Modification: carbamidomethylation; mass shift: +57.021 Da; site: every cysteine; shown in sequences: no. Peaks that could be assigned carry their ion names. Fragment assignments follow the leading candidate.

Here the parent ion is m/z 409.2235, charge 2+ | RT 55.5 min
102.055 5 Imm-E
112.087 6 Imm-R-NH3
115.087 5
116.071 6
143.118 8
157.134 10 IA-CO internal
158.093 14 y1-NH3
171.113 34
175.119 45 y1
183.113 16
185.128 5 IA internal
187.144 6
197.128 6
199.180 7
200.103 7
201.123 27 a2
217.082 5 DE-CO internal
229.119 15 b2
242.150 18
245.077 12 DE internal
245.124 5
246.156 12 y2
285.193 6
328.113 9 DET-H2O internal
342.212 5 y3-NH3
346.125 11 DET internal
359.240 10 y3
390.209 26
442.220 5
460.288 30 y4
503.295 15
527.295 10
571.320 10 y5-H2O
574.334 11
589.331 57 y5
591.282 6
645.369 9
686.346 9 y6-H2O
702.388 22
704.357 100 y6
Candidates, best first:
1) IDETIAR (prob. 0.98)
PTMs: none
Formula: C34H60N10O13
Monoisotopic mass: 816.4341 Da
Precursor error: -2.1 ppm
Intensity explained: 64%
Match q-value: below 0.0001
Observed mass: 816.432 Da
Order not shown by the fragments: none
Another precursor seems to contribute: LGAAIGASR (2+), giving b2 171.113, b3 242.150, y4 390.209, y5 503.295, y6 574.334, y7 645.369, y8 702.388

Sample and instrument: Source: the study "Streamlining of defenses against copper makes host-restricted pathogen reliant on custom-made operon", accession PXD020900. The biological material was derived from Bordetella bronchiseptica. The sample: material: cells; medium: Stainer-Scholte medium. Digest: trypsin. Instrument for these spectra: Q Exactive.